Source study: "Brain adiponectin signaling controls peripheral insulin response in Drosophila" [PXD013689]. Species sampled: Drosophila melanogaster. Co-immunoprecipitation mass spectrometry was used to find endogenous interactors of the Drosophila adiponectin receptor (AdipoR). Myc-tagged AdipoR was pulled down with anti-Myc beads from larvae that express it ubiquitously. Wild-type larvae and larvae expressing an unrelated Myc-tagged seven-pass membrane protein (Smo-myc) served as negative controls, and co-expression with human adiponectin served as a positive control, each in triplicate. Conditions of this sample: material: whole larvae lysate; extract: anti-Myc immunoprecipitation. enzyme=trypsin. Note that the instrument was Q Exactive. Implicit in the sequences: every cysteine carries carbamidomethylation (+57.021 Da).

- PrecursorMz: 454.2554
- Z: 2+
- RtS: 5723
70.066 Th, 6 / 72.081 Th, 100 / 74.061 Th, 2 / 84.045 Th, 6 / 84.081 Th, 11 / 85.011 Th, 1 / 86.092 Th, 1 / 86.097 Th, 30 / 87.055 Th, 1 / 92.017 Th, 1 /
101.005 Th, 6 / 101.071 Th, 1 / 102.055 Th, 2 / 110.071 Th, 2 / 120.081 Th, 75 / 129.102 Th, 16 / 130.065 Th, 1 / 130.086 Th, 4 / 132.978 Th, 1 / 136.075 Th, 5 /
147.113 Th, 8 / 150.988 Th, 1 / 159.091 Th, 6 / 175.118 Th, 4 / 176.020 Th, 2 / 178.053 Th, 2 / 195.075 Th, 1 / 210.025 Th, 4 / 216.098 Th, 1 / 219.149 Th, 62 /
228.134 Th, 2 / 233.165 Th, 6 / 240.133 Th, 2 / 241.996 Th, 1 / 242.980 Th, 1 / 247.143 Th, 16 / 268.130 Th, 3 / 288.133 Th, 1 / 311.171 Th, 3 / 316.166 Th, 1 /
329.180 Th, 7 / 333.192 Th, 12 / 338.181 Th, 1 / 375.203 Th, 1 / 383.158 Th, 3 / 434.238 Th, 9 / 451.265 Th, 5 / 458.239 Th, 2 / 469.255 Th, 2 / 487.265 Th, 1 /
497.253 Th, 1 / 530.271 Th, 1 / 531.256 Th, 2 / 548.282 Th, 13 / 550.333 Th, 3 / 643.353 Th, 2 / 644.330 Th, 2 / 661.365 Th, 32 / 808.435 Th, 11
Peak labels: y1 +K (147.113), y2 +W (333.192), y3 +T (434.238), y4 +N (548.282), y5 +L (661.365), y6 +F (808.435), b2 +VF (247.143), y1-H2O (129.102), y1-NH3 (130.086), y2-NH3 (316.166), y4-H2O (530.271), y4-NH3 (531.256), y5-H2O (643.353), a2 (219.149), internal-NT (216.098), internal-LN (228.134), internal-TW (288.133), internal-LNT-H2O (311.171), internal-LNT (329.180), internal-FLN (375.203), imm(V) (72.081), imm(T) (74.061), imm(K-NH3) (84.081), imm(L/I) (86.097), imm(N) (87.055), imm(F) (120.081), imm(W) (159.091)
Peptide: VFLNTWK (firm)
Calculated mass: 906.4963 Da
Matched intensity: 84%
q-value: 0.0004
Taxon: Drosophila melanogaster
Precursor neutral mass: 906.496 Da